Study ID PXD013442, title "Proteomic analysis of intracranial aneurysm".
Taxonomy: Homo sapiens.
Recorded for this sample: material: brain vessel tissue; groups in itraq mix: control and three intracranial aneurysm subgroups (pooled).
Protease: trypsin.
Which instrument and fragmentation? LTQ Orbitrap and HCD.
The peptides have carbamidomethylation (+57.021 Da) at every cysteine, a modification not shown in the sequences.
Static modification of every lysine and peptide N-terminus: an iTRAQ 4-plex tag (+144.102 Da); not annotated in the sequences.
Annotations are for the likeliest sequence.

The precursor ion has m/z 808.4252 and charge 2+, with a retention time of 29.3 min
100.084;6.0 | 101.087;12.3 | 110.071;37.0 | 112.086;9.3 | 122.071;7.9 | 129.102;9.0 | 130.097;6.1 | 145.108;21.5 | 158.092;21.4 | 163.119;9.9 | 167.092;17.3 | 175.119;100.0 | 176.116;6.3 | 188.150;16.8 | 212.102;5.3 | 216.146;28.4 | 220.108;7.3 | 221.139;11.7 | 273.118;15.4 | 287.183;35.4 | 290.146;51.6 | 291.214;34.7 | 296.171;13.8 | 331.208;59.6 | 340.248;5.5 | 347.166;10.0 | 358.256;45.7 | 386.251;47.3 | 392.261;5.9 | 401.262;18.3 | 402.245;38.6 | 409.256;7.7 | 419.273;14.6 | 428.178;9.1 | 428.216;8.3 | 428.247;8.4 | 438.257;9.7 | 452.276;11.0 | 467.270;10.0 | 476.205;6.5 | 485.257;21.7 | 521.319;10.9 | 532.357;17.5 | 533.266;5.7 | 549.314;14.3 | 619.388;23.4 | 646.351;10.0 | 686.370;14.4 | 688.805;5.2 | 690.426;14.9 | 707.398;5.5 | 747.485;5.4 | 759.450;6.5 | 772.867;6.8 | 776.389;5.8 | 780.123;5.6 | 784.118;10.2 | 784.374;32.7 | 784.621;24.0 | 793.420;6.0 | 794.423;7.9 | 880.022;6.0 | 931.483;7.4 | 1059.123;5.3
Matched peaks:
175.119,y1
331.208,y3
533.266,y5
646.351,y6
793.420,y7
216.146,b1
287.183,b2
386.251,b3
549.314,b4
686.370,b5
158.092,y1-NH3
776.389,y7-NH3
188.150,a1
358.256,a3
521.319,a4
110.071,Imm-H
112.086,Imm-R-NH3
145.108,cleaved tag
Peptide call: AAVYHHFISDGVR, 99%
Modifications: only the fixed ones | Elemental formula: C71[13C]3H110N21[15N]O19 | Theoretical neutral mass: 1614.8389 Da | Precursor error: -1.9 ppm | Share of listed intensity explained: 46% | Protein: Complement C3 (C3, P01024) | Protein positions: 914-926 | Organism: Homo sapiens | Neutral mass: 1614.836 Da